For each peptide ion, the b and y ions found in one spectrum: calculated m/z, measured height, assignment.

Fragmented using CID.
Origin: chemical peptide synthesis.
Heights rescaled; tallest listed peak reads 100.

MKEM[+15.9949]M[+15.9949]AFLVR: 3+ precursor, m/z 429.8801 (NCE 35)
(175.1190,3%) [y1]
(194.1394,1%) [y3 2+]
(195.0963,1%) [b3 2+]
(260.1427,4%) [b2]
(267.6736,4%) [y4 2+]
(274.1874,13%) [y2]
(303.1921,1%) [y5 2+]
(342.1317,7%) [b5 2+]
(376.7098,5%) [y6 2+]
(377.6503,24%) [b6 2+]
(387.2714,49%) [y3]
(389.1853,3%) [b3]
(450.2275,3%) [y7 2+]
(451.1844,12%) [b7 2+]
(507.7265,5%) [b8 2+]
(514.7488,12%) [y8 2+]
(534.3398,43%) [y4]
(536.2207,3%) [b4]
(557.2607,1%) [b9 2+]
(578.7963,100%) [y9 2+]
(605.3770,9%) [y5]
(683.2561,2%) [b5]
(752.4124,1%) [y6]
(754.2932,5%) [b6]
(899.4478,1%) [y7]
(901.3616,1%) [b7]
(1014.4457,1%) [b8]
(1028.4904,1%) [y8]

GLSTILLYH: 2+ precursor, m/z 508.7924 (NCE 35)
(156.0768,2%) [y1]
(171.1128,8%) [b2]
(258.1448,4%) [b3]
(273.1577,1%) [y4 2+]
(319.1401,25%) [y2]
(329.6998,1%) [y5 2+]
(359.1925,3%) [b4]
(380.2236,1%) [y6 2+]
(423.7396,11%) [y7 2+]
(432.2242,40%) [y3]
(472.2766,48%) [b5]
(480.2816,1%) [y8 2+]
(545.3082,100%) [y4]
(585.3607,23%) [b6]
(658.3923,18%) [y5]
(698.4447,19%) [b7]
(759.4399,11%) [y6]
(846.4720,35%) [y7]
(861.5081,3%) [b8]

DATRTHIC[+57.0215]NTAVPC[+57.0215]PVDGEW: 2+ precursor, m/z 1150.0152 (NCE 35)
(444.2201,1%) [b4]
(506.1881,1%) [y4]
(545.2678,1%) [b5]
(621.2882,1%) [b11 2+]
(670.8224,1%) [b12 2+]
(682.3267,2%) [b6]
(702.3093,13%) [y6]
(719.3488,1%) [b13 2+]
(795.4108,6%) [b7]
(799.3641,1%) [b14 2+]
(847.8905,1%) [b15 2+]
(862.3400,2%) [y7]
(897.4247,7%) [b16 2+]
(928.4088,1%) [y16 2+]
(954.9382,20%) [b17 2+]
(959.3928,76%) [y8]
(983.4489,2%) [b18 2+]
(1006.4593,1%) [y17 2+]
(1047.9702,17%) [b19 2+]
(1056.9832,3%) [y18 2+]
(1058.4612,11%) [y9]
(1069.4844,4%) [b9]
(1092.5017,6%) [y19 2+]
(1129.4983,3%) [y10]
(1170.5320,3%) [b10]
(1230.5459,2%) [y11]
(1241.5691,12%) [b11]
(1340.6376,100%) [b12]
(1437.6903,1%) [b13]
(1504.6195,3%) [y13]
(1597.7209,7%) [b14]
(1617.7036,1%) [y14]
(1754.7625,1%) [y15]
(1793.8422,1%) [b16]
(1855.8102,1%) [y16]
(1965.8905,1%) [b18]

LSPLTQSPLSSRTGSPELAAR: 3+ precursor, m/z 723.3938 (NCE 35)
(246.1561,1%) [y2]
(280.1635,3%) [y5 2+]
(298.1761,3%) [b3]
(317.1932,2%) [y3]
(328.6899,4%) [y6 2+]
(372.2060,2%) [y7 2+]
(411.2602,8%) [b4]
(430.2773,4%) [y4]
(451.2405,1%) [y9 2+]
(512.3079,8%) [b5]
(529.2911,5%) [y10 2+]
(559.3198,3%) [y5]
(572.8071,13%) [y11 2+]
(616.3231,15%) [y12 2+]
(634.3539,6%) [b12 2+]
(640.3665,19%) [b6]
(656.3726,8%) [y6]
(713.3884,43%) [b14 2+]
(727.3985,1%) [b7]
(743.4046,4%) [y7]
(756.9045,5%) [b15 2+]
(764.9075,69%) [y15 2+]
(800.4261,4%) [y8]
(805.4308,11%) [b16 2+]
(824.4512,1%) [b8]
(828.9368,56%) [y16 2+]
(879.4607,88%) [y17 2+]
(901.4738,6%) [y9]
(926.4942,2%) [b18 2+]
(936.0027,19%) [y18 2+]
(937.5353,11%) [b9]
(984.5291,100%) [y19 2+]
(997.5313,2%) [b20 2+]
(1024.5674,5%) [b10]
(1057.5748,1%) [y10]
(1111.5994,1%) [b11]
(1144.6069,1%) [y11]
(1231.6389,1%) [y12]
(1267.7004,2%) [b12]
(1344.7230,1%) [y13]
(1512.8016,1%) [b15]